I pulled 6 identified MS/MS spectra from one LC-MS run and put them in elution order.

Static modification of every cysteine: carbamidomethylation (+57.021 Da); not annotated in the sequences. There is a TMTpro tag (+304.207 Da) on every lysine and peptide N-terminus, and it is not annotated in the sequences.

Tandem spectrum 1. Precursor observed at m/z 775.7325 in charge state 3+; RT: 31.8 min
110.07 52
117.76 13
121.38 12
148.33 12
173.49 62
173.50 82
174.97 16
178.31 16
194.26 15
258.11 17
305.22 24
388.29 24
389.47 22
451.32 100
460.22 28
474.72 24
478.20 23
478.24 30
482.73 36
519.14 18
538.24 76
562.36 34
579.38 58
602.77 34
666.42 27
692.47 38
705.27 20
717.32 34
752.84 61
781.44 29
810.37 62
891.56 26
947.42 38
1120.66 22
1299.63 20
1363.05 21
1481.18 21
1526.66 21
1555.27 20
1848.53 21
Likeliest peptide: ECTDHQETQAQLQK isolated at M+1
P(correct): 99%
Not ruled out: nothing close
Explained intensity: 52% | Neutral mass: 2324.176 Da (M+1 peak) | Order not fixed by the main ion series: E1-D4, T8-Q9
Fragment assignments: 110.07: immonium H; 258.11: internal QE; 305.22: intact tag; 451.32: y1; 538.24: b6^2; 562.36: y2-NH3; 579.38: y2; 602.77: b7^2; 692.47: y3; 717.32: b9^2; 752.84: b10^2; 810.37: b4; 891.56: y5; 947.42: b5; 1120.66: y7

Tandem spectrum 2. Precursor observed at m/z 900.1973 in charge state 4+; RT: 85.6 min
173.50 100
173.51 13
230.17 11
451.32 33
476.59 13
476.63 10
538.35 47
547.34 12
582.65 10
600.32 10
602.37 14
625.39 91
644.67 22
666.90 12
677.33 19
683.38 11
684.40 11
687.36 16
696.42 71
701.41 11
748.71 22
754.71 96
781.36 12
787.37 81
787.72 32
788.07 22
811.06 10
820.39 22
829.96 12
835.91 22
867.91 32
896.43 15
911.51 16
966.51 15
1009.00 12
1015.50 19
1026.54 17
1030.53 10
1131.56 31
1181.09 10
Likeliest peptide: LEHSKES[Phospho]QESADQSDVIDSQASSK
P(correct): 90%
Not ruled out: nothing close
Explained intensity: 54% | Neutral mass: 3596.760 Da | Order not fixed by the main ion series: L1-E2, S4-K5, S7-D12, Q13-D15, S19-Q20
Fragment assignments: 451.32: y1; 538.35: y2; 547.34: b2; 602.37: b5^2; 625.39: y3; 666.90: b6^2; 677.33: b12^3; 684.40: b3; 696.42: y4; 701.41: b7-H3PO4^2; 787.37: b15^3; 820.39: b16^3; 829.96: b9-H3PO4^2; 896.43: b18^3; 911.51: y6; 966.51: b12-H3PO4^2; 1015.50: b12^2; 1026.54: y7; 1030.53: b13-H3PO4^2; 1131.56: b15-H3PO4^2; 1181.09: b16-H3PO4^2

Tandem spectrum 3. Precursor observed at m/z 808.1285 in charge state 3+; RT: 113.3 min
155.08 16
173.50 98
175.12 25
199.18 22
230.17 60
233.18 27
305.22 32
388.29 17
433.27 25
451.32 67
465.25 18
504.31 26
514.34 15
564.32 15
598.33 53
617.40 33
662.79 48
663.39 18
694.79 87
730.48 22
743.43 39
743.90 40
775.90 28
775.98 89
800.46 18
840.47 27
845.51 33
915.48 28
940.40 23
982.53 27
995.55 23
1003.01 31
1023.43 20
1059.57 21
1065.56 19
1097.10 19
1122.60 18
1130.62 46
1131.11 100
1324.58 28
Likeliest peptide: QAILDETKGDYEK
P(correct): 99%
Not ruled out: nothing close
Explained intensity: 25% | Neutral mass: 2421.364 Da | Order not fixed by the main ion series: E6-K8, G9-D10, Y11-E12
Fragment assignments: 305.22: intact tag; 433.27: b1; 451.32: y1; 504.31: b2; 617.40: b3; 730.48: b4; 743.43: y3; 840.47: b10^2; 845.51: b5; 915.48: y5; 995.55: y12^2

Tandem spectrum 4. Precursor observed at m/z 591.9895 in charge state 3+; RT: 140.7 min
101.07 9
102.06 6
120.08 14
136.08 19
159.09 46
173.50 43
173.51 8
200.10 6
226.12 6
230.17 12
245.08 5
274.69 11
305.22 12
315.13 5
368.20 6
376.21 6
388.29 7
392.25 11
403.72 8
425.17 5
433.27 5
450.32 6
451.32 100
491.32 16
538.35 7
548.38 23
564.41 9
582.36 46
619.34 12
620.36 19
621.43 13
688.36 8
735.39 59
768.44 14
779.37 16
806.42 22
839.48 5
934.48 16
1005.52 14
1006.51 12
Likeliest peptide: SVEDAQAWMK isolated at M+1
P(correct): 99%
Not ruled out: nothing close
Explained intensity: 63% | Neutral mass: 1772.947 Da (M+1 peak) | Order not fixed by the main ion series: none
Fragment assignments: 101.07: immonium Q; 102.06: immonium E; 159.09: immonium W; 200.10: internal AQ; 245.08: internal ED; 305.22: intact tag; 315.13: internal DAQ; 376.21: y3-NH3^2; 392.25: b1; 451.32: y1; 491.32: b2; 582.36: y2; 620.36: b3; 735.39: b4; 768.44: y3; 806.42: b5; 839.48: y4; 934.48: b6; 1005.52: b7

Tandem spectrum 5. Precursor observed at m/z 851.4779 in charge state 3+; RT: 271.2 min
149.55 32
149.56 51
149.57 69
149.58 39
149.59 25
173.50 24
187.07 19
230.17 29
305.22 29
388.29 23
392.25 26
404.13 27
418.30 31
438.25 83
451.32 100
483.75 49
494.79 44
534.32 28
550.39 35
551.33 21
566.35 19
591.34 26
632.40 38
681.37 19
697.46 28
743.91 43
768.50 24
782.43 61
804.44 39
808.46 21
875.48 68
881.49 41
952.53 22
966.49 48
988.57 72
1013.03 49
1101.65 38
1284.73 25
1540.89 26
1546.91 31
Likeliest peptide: SPLSDAILGEQALAVTDDK isolated at M+1
P(correct): 99%
Not ruled out: nothing close
Explained intensity: 35% | Neutral mass: 2551.412 Da (M+1 peak) | Order not fixed by the main ion series: P2-D5, G9-L13
Fragment assignments: 305.22: intact tag; 392.25: b1; 451.32: y1; 566.35: y2; 681.37: y3; 782.43: y4; 804.44: b5; 875.48: b6; 881.49: y5; 952.53: y6; 988.57: b7; 1101.65: b8

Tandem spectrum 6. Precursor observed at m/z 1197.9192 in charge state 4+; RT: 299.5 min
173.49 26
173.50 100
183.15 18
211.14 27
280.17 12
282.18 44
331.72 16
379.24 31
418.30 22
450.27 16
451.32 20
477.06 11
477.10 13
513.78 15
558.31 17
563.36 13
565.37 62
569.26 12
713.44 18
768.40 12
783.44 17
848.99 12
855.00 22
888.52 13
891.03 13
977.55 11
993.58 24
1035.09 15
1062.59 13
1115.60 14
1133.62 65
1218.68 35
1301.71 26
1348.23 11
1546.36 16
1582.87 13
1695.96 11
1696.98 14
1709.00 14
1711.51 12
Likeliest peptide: IFPPESSAPAPLALPLSVTSAPTAVNSSAPADKPLSNMK isolated at M+2
P(correct): 90%
Not ruled out: nothing close
Explained intensity: 69% | Neutral mass: 4787.648 Da (M+2 peak) | Order not fixed by the main ion series: P3-E5, P9-A10, P11-A13, P15-V18, T19-A21, P22-N26, S27-A29, P30-D32, P34-L35, S36-M38
Fragment assignments: 183.15: internal PL-CO; 211.14: internal PL; 282.18: internal APL; 379.24: internal PAPL; 418.30: b1; 450.27: internal PAPLA; 451.32: y1; 563.36: internal PAPLAL; 565.37: b2; 569.26: internal PPESSA; 713.44: y7^2; 783.44: y4; 855.00: y10^2; 888.52: b5; 977.55: y13^2; 993.58: y6; 1062.59: b7; 1115.60: b8-H2O; 1133.62: b8; 1218.68: y18^2; 1301.71: b10; 1348.23: y21^2; 1546.36: y25^2; 1582.87: b13; 1695.96: b14; 1696.98: b14 13C; 1709.00: y10

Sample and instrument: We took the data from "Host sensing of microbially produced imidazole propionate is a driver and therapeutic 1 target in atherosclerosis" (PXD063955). The specimen is from Mus musculus. The digest was prepared with trypsin. MS2 spectra: HCD, acquired on Orbitrap Fusion.